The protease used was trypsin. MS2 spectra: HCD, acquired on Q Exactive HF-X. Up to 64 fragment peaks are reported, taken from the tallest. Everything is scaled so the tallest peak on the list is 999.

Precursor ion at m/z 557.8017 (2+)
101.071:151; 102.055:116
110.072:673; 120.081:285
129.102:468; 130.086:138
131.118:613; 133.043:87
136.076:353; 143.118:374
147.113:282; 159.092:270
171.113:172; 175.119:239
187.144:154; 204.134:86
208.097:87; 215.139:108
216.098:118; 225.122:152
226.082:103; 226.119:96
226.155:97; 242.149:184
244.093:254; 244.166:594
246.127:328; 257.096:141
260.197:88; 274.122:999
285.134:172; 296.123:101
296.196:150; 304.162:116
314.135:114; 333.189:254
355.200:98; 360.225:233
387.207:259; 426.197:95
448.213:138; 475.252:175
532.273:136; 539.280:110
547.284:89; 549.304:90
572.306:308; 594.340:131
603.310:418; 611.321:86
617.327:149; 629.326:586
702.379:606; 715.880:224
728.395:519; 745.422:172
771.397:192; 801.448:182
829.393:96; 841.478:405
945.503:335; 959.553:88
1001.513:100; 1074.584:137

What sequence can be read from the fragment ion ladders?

Neutral mass 1113.589 Da (precursor m/z 557.8017, 2+).

We read the y series from the C-terminus, starting from water plus a proton (19.018):
y1 147.113: +128.095 = K
y2 204.134: +57.021 = G
y ion 360.225: +156.091 = possibly R, or G + V
y ion 475.252: +115.027 = perhaps D
y ion 572.306: +97.054 = P
y ion 629.326: +57.020 = G
y ion 728.395: +99.069 = V
y ion 841.478: +113.083 = L/I
y ion 1001.513: +160.035 = C(+57.02)
Step from the last y ion to MH+: 113.08 = L/I

Beginning at a proton (1.007), read the b ions from the N-terminus:
b2 274.122: +273.115 = possibly C(+57.02) + L/I, or S + W
b3 387.207: +113.085 = L/I

These steps get as far as LC(cam)LVGP<115.027><156.091>GK, leaving the gaps open. L = Leu or Ile.

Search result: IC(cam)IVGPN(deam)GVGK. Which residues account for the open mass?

115.027 Da is N(deam), whose residues add up to 115.027.
156.091 Da is GV, whose residues add up to 156.090.
Whole peptide: calculated 1113.585 Da, measured 1113.589.

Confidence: 99%
Matched peaks:
y1: 147.11
y2: 204.13
y4: 360.23
y5: 475.25
y6: 572.31
y7: 629.33
y8: 728.40
y9: 841.48
y10: 1001.51
b2: 274.12
b3: 387.21
y1-H2O: 129.10
y1-NH3: 130.09
a2: 246.13
internal PN(deam)GVG: 426.20
immonium C(cam): 133.04